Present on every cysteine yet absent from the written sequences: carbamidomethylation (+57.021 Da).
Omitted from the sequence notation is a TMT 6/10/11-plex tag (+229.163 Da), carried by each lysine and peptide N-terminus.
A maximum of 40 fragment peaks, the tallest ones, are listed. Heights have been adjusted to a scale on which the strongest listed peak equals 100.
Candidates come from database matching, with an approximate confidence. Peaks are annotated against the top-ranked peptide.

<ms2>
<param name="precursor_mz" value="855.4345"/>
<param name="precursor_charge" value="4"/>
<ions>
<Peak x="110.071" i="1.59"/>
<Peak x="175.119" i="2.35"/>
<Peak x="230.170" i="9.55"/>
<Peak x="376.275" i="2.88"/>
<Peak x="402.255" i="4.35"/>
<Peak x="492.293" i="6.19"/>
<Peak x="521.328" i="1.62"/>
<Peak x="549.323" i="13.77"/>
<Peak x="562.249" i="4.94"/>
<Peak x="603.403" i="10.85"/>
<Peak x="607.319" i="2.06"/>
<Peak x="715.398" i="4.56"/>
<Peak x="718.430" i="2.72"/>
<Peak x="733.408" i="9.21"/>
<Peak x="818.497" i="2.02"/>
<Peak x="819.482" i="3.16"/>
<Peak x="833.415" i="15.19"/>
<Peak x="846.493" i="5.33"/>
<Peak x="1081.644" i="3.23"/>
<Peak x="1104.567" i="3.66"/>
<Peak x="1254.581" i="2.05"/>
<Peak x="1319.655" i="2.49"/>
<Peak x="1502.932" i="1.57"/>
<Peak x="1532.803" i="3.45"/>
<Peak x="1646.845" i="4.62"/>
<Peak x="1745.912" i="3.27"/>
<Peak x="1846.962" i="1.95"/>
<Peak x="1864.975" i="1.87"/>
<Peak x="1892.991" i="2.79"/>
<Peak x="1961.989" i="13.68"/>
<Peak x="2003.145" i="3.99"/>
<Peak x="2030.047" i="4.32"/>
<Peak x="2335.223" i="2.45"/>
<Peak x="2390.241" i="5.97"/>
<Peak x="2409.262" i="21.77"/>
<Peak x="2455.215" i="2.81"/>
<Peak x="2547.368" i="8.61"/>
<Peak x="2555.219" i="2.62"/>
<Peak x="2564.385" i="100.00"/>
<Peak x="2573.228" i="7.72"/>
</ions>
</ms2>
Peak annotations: 175.119 -> y1 +R; 492.293 -> y4 +VAF; 607.319 -> y5 +D; 833.415 -> y7 +PE; 1104.567 -> y10 +GTL; 1319.655 -> y12 +NT; 1892.991 -> y15 +KTD; 2030.047 -> y16 +H; 2573.228 -> y21; 402.255 -> b2 +TA; 549.323 -> b3 +F; 733.408 -> b5 +PS; 846.493 -> b6 +L; 2555.219 -> y21-H2O; 715.398 -> b5-H2O; 2455.215 -> b19-H2O; 521.328 -> a3; 818.497 -> a6; 110.071 -> imm(H); 230.170 -> tag ion
Leading candidate: TAFPSLPDTDDHKTDNTGTLPEDVAFR
Match probability: 0.90
Modifications: only the fixed ones
Chemical formula: C144[13C]8H234N36[15N]2O51
Share of listed intensity explained: 34%
Bond coverage: 12 of 26
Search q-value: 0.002
Source protein: Acyl-coenzyme A diphosphatase NUDT19 (NUDT19, A8MXV4)
Position in protein: 99-125
Precursor neutral mass: 3417.709 Da

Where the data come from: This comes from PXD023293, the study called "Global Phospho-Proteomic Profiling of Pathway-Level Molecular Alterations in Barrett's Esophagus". The sample under study is from Homo sapiens. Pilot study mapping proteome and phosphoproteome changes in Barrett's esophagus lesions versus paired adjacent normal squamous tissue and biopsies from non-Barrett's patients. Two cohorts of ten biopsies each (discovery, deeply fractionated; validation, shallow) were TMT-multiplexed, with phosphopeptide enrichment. The sample: material: esophageal biopsy; multiplexed: Barrett's esophagus, paired adjacent normal and non-Barrett's control biopsies. Protein cleavage by trypsin. Measurements were performed with Q Exactive HF-X as the instrument. Charge deconvolution was applied to those fragments whose charge was readable.